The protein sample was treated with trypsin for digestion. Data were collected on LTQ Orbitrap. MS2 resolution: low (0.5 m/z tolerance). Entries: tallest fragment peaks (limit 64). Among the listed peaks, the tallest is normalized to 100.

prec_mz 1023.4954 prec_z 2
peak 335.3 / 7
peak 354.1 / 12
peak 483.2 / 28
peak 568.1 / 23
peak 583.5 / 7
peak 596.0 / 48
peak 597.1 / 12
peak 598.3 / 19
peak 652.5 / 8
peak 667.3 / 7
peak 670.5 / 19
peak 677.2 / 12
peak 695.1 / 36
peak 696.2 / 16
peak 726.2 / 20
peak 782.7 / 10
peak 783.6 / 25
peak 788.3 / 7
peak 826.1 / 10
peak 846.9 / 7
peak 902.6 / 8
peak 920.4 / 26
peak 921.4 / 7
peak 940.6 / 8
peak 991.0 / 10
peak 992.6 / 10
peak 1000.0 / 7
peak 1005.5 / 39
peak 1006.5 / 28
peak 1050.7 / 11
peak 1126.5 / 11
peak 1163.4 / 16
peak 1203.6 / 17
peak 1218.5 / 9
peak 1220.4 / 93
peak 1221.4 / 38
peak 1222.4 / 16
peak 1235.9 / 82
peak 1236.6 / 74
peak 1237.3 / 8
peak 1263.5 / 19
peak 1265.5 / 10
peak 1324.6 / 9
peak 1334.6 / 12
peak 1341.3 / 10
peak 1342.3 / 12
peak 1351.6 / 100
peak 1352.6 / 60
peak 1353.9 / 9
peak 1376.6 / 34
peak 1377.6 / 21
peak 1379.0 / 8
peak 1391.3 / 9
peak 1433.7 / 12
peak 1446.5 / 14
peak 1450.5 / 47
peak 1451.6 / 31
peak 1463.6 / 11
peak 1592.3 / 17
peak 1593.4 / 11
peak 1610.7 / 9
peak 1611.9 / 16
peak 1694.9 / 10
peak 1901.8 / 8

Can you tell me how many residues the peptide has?
A total of 18 residues.

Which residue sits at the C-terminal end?
Lysine (K).

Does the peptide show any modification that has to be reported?
Yes; cyclisation to pyroglutamate on the N-terminus.

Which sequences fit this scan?
[Gln->pyro-Glu]-QELEIVMGNEHISFTTSK, probability 0.99

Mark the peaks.
335.3: y3
354.1: b3
483.2: b4
583.5: y5
596.0: b5
597.1: b5 isotope
652.5: y6-H2O
667.3: a6
670.5: y6
677.2: b6-H2O
695.1: b6
696.2: b6 isotope
726.2: y13++
782.7: y14++
846.9: y15++
902.6: y8-H2O
920.4: y8
921.4: y8 isotope
1126.5: b10
1163.4: y10
1203.6: y11-NH3
1220.4: y11
1221.4: y11 isotope
1263.5: b11
1334.6: y12-NH3
1351.6: y12
1352.6: y12 isotope
1376.6: b12
1377.6: b12 isotope
1433.7: y13-NH3
1446.5: b13-NH3
1450.5: y13
1451.6: y13 isotope
1463.6: b13
1610.7: b14

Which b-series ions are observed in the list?
b3, b4, b5, b6, b10, b11, b12, b13 and b14.

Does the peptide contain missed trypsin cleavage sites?
Zero missed sites.